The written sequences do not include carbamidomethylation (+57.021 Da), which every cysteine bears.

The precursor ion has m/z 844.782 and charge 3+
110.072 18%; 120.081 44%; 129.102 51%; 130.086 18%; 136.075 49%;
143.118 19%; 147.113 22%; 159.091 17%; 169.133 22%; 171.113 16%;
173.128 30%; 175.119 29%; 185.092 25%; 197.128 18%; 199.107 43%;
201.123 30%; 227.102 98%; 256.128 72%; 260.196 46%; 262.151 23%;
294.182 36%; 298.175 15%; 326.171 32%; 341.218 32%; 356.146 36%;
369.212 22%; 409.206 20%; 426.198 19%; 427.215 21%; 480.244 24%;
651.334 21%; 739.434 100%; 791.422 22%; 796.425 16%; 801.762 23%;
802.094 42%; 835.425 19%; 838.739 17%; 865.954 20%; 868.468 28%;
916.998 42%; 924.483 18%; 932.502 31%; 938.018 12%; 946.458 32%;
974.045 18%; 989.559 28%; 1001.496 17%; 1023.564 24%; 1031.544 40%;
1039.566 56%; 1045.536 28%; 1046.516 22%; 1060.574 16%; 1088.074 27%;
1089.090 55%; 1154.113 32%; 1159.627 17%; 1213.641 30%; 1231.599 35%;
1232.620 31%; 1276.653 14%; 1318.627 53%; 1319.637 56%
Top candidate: [Acetyl]-SPEVTLQLYNSVKYEPPLGDIK [probable, 90%]
PTMs: acetylation on the N-terminus
Backbone bonds with an ion: 11 of 21
Source protein: Interleukin-12 receptor subunit beta-1 (IL12RB1, P42701)
Protein's organism: Homo sapiens
Order not fixed by the main ion series: T5-L6, Q7-V12, P16-D20
Peak identities: {"129.102": "y1-H2O", "130.086": "y1-NH3", "136.075": "imm. Y", "147.113": "y1", "199.107": "a2", "227.102": "b2", "260.196": "y2", "326.171": "PEV internal", "356.146": "b3", "427.215": "PEVT internal", "480.244": "PPLGD internal", "651.334": "b6-H2O", "739.434": "y7", "801.762": "y21 3+", "802.094": "y21 3+ M+1", "868.468": "y8", "932.502": "y16 2+", "1031.544": "y9", "1039.566": "y18 2+", "1089.090": "y19 2+", "1159.627": "y10"}

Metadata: The sample originates from Homo sapiens. The protease used was trypsin. Fragment ions were generated by HCD.